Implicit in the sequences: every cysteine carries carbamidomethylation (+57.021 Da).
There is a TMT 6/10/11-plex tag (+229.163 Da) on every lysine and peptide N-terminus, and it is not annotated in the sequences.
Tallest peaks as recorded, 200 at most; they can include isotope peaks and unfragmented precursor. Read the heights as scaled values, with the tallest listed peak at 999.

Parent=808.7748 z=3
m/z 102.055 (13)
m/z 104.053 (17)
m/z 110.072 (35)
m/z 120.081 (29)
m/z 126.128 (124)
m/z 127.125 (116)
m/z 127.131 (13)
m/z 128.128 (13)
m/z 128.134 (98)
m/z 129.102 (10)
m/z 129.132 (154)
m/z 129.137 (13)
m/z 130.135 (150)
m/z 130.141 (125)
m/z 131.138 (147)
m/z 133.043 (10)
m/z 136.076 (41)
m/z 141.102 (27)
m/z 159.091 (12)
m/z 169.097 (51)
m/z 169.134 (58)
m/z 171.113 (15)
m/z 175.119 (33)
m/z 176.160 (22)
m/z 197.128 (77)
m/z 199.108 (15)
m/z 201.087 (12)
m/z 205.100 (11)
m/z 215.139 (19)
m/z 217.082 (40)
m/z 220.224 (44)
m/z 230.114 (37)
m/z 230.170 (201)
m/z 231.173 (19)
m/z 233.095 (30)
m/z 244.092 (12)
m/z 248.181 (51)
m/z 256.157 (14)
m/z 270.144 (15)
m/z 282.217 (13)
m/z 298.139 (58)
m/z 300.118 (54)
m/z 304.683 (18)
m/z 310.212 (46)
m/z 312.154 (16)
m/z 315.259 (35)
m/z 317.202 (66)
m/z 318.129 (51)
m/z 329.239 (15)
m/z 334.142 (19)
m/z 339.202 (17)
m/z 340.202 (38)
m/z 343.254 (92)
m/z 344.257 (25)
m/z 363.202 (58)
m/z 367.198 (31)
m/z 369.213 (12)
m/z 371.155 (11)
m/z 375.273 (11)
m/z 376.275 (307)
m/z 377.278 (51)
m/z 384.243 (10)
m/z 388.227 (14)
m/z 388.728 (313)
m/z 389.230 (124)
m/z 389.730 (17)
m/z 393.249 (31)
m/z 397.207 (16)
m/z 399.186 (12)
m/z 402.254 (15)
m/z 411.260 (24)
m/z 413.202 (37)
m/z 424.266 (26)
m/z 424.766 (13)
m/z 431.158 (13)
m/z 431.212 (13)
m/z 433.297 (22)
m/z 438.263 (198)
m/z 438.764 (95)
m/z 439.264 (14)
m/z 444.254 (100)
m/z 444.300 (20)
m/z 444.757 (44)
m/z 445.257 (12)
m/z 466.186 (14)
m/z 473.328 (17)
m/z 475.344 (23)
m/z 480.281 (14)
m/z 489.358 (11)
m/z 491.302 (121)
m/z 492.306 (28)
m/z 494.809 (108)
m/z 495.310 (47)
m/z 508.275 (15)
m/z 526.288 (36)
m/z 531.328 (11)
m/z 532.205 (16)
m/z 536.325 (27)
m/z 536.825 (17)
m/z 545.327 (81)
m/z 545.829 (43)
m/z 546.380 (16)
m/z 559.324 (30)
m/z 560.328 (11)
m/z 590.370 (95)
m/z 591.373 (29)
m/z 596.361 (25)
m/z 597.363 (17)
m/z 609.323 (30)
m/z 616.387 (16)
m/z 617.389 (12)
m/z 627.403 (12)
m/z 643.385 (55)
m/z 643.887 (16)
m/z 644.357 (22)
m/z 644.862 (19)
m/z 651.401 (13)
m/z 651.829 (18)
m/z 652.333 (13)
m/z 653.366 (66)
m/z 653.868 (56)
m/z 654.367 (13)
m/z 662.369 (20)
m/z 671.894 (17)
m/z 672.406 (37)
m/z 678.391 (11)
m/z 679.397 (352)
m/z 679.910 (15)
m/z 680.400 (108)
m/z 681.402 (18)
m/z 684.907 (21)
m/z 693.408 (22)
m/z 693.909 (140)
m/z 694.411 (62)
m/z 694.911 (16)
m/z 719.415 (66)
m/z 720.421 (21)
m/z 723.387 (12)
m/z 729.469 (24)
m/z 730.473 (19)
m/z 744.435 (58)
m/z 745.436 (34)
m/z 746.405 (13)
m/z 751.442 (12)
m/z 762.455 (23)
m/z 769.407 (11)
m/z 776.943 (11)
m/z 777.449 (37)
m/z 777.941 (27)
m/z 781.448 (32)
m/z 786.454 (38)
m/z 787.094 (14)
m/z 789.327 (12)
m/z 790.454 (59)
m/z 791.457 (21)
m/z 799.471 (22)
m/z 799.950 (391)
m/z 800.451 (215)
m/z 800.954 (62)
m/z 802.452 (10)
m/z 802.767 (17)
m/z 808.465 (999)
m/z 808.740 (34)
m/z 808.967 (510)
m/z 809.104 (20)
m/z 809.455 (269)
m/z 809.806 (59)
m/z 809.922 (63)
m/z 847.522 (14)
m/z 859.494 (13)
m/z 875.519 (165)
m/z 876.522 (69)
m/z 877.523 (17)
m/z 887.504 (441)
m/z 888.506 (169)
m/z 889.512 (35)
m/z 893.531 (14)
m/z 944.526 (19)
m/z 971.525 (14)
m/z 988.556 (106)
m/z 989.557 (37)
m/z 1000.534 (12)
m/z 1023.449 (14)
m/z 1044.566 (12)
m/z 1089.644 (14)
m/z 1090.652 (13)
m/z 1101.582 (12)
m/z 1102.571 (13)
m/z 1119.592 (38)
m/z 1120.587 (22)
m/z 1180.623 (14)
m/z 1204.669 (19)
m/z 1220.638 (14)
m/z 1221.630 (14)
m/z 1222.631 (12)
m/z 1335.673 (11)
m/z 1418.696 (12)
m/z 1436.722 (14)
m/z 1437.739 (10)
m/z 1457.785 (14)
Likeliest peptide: SPPPAPVITDTMTPAEVDK
Confidence in the match: 0.99
Chemical formula: C102[13C]8H180N22[15N]2O34S; Theoretical neutral mass: 2423.3024 Da; Mass error: +0.1 ppm; Matched intensity: 41%; Precursor neutral mass: 2423.303 Da; Order taken from the database: P2-A5, P6-V7
Labelled peaks:
102.055,immonium E
104.053,immonium M
126.128,tag reporter
127.125,tag reporter
127.131,tag reporter
128.128,tag reporter
128.134,tag reporter
129.132,tag reporter
129.137,tag reporter
130.135,tag reporter
130.141,tag reporter
131.138,tag reporter
230.170,whole tag
231.173,whole tag 13C
270.144,int. TPA
298.139,int. PAE
300.118,int. TDT-H2O
310.212,int. PVI
317.202,b1+
318.129,int. TDT
334.142,int. TMT
363.202,int. PPPA
376.275,y1+
377.278,y1+ 13C
397.207,int. PAEV
399.186,int. TPAE
411.260,int. PVIT
431.212,int. ITDT
444.254,y6++
444.757,y6++ 13C
445.257,y6++ 13C2
491.302,y2+
492.306,y2+ 13C
526.288,int. PVITD
559.324,int. PPPAPV
560.328,int. PPPAPV 13C
590.370,y3+
591.373,y3+ 13C
651.401,a5+
679.397,b5+
680.400,b5+ 13C
681.402,b5+ 13C2
719.415,y4+
720.421,y4+ 13C
790.454,y5+
791.457,y5+ 13C
802.767,precursor-H2O+++
847.522,a7+
875.519,b7+
876.522,b7+ 13C
877.523,b7+ 13C2
887.504,y6+
888.506,y6+ 13C
889.512,y6+ 13C2
971.525,y7-NH3+
988.556,y7+
989.557,y7+ 13C
1089.644,b9+
1090.652,b9+ 13C
1101.582,y8-H2O+
1102.571,y8-NH3+
1119.592,y8+
1120.587,y8+ 13C
1204.669,b10+
1220.638,y9+
1221.630,y9+ 13C
1222.631,y9+ 13C2
1335.673,y10+
1418.696,y11-H2O+
1436.722,y11+

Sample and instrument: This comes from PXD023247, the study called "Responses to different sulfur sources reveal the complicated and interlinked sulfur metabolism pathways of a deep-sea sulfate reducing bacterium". The specimen is from Oceanidesulfovibrio marinus. Conditions of this sample: run type: fraction series; strain: CS1; material: cells. Enzyme used for proteolysis: trypsin. Fragment spectra were generated by HCD and measured on Q Exactive Plus.